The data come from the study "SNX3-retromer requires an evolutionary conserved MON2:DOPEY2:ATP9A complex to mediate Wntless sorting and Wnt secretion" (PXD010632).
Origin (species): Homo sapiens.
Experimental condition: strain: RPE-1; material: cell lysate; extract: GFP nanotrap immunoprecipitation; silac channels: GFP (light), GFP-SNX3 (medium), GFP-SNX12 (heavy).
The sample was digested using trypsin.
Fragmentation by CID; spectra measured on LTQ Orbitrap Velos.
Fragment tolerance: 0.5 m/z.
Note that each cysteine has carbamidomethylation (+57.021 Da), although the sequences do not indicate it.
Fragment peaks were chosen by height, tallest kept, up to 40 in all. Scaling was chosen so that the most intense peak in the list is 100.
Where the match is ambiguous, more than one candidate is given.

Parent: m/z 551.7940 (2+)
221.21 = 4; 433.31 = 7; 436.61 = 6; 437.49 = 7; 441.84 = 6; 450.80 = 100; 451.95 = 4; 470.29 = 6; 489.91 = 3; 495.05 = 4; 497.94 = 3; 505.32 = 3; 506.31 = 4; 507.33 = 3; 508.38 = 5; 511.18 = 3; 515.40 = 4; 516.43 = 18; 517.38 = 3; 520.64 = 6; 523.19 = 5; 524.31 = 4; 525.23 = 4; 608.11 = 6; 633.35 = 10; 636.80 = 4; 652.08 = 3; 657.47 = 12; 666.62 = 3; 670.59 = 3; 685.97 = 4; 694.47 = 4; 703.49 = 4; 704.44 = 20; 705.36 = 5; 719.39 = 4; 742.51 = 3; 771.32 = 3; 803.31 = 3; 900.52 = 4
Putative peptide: SDPVASLTFR(+10)
Posterior probability: 0.99
Modified residues: a heavy SILAC label on R10
Matched intensity: 49%
Bond coverage: 5 of 9
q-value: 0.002
Taxon: Homo sapiens
Measured neutral mass: 1101.573 Da
Stretches of unproven order: P3-V4, S6-L7, T8-R10
Annotated peaks:
ion	m/z
y8²⁺	450.80
y6	704.44
y5	633.35
y3	433.31
b5	470.29
y9²⁺	508.38
y6 isotope	705.36